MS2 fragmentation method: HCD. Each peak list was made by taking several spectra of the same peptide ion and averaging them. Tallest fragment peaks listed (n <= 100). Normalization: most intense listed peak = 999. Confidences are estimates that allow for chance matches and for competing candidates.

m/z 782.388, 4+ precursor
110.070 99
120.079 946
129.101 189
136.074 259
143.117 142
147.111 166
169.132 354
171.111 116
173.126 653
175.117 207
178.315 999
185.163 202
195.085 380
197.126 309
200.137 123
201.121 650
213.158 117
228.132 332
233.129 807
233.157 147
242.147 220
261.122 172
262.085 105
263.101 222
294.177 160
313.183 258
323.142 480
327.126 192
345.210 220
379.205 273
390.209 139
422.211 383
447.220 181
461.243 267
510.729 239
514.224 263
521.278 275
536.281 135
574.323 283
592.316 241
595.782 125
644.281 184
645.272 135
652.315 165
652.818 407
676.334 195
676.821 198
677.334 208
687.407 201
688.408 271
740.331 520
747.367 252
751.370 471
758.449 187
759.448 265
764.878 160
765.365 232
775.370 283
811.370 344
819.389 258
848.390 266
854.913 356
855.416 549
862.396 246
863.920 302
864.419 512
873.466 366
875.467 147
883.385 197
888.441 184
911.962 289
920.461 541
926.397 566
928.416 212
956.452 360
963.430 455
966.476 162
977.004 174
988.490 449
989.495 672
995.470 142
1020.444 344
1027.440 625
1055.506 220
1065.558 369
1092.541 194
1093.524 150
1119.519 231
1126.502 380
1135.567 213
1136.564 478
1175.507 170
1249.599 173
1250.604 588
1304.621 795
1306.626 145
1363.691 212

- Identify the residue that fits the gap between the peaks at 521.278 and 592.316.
  Peak-to-peak difference 71.038; matches alanine (A), residue mass 71.037.

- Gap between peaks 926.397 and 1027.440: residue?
  Gap 101.043: threonine (T), residue mass 101.048.

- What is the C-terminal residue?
  Lysine (K)

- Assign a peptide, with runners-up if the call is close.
  GHQVVASSSLVPHNDPTLLFTN[Deamidated]AGM[Oxidation]NQFK (99%)

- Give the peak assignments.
  110.070 is immonium H | 120.079 is immonium F | 129.101 is y1-H2O | 147.111 is y1 | 195.085 is b2 | 294.177 is y2 | 323.142 is b3 | 327.126 is internal NDP | 422.211 is b4 | 514.224 is y9++ | 521.278 is b5 | 536.281 is y4 | 592.316 is b6 | 676.334 is y6-CH4SO | 740.331 is y6 | 747.367 is y7-CH4SO | 751.370 is y13++ | 764.878 is b15++ | 811.370 is y7 | 848.390 is y15-H2O++ | 854.913 is b17-H2O++ | 855.416 is b17-NH3++ | 862.396 is y8-CH4SO | 863.920 is b17++ | 864.419 is b25+++ | 920.461 is b18++ | 926.397 is y8 | 963.430 is y9-CH4SO | 977.004 is b19++ | 1027.440 is y9 | 1065.558 is b11 | 1092.541 is b21-NH3++

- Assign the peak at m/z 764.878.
  Ion: b15++. m/z: 764.878. Corresponds to the first 15 residues (GHQVVASSSLVPHND), charge 2+.

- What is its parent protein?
  Alanine--tRNA ligase (alaS, P00957), residues 20 to 48.

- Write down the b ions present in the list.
  b2, b3, b4, b5, b6, b11, b15, b17, b18, b19 and b25.